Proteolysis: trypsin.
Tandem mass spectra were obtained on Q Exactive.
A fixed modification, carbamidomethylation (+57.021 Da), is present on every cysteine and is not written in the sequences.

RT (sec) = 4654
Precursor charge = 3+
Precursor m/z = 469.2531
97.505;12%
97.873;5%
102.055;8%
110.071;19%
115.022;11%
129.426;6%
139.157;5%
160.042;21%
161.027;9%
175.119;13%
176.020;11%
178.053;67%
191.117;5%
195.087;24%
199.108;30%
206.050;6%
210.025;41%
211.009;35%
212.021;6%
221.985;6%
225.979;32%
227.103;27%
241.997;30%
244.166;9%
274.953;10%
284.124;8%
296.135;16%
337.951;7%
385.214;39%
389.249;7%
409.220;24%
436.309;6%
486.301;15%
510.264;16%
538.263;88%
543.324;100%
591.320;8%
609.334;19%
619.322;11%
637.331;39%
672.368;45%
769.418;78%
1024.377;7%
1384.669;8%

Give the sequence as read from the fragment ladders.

Precursor at m/z 469.2531 and 3+, hence neutral mass 1404.737 Da.

Start at 19.018 (water plus a proton) and follow the y series from the C-terminus:
y1 175.119: +156.101 = R
y3 389.249: +214.130 = a gap that fits L/I + T (order open)
y4 486.301: +97.052 = P
y5 543.324: +57.023 = G
y6 672.368: +129.044 = E
y7 769.418: +97.050 = P
The whole peptide (MH+) lies 636.33 above the last y ion, matching an unread stretch

Starting from a proton (1.007), the b series reads from the N-terminus:
b2 195.087: +194.080 = a gap that fits G + H (order open)
b3 296.135: +101.048 = T
b4 409.220: +113.085 = L/I
b5 538.263: +129.043 = E
b6 637.331: +99.068 = V

These steps get as far as <194.080>TLEVPEGP<214.130>R, leaving the gaps open. Each L may be isoleucine.

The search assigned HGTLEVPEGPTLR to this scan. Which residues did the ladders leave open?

- HG: calculated 194.080, observed 194.080
- TL: calculated 214.132, observed 214.130
Its calculated mass is 1404.736 Da, and the precursor gives 1404.737.

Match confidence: 0.99
Peaks accounted for: {"102.055": "immonium E", "110.071": "immonium H", "175.119": "y1", "195.087": "b2", "199.108": "internal PT", "227.103": "internal PE", "284.124": "internal PEG", "296.135": "b3", "385.214": "y7²⁺", "389.249": "y3", "409.220": "b4", "486.301": "y4", "510.264": "a5", "538.263": "b5", "543.324": "y5", "609.334": "a6", "619.322": "b6-H2O", "637.331": "b6", "672.368": "y6", "769.418": "y7"}